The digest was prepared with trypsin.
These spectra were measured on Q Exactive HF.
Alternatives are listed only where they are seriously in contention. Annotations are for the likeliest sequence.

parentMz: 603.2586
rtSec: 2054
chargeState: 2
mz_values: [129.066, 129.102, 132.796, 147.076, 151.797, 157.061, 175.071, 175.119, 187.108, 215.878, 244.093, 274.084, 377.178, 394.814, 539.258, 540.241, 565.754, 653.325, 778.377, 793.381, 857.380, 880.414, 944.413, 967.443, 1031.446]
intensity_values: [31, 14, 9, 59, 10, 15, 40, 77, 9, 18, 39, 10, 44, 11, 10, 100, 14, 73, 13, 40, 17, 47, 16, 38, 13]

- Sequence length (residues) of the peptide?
  11 amino acid residues.

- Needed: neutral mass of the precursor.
  (m/z − 1.00728) × 2 = 1204.503 Da.

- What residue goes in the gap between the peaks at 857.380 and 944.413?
  The separation is 87.033, consistent with serine (S) at residue mass 87.032.

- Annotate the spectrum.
  - 175.12: y1 +R
- 377.18: y3 +SN(+0.98)
- 540.24: y4 +Y
- 653.33: y5 +I
- 857.38: y7 +GM(+15.99)
- 944.41: y8 +S
- 1031.45: y9 +S
- 175.07: b2 +SS
- 793.38: y7-CH4SO
- 880.41: y8-CH4SO
- 967.44: y9-CH4SO
- 157.06: b2-H2O
- 244.09: b3-H2O
- 147.08: a2

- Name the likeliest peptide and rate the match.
  * SSSSGM(+15.99)IYSN(+0.98)R, 0.98

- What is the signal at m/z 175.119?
  The annotation at m/z 175.119 is y1, which stands for the last residue (R), charge 1+.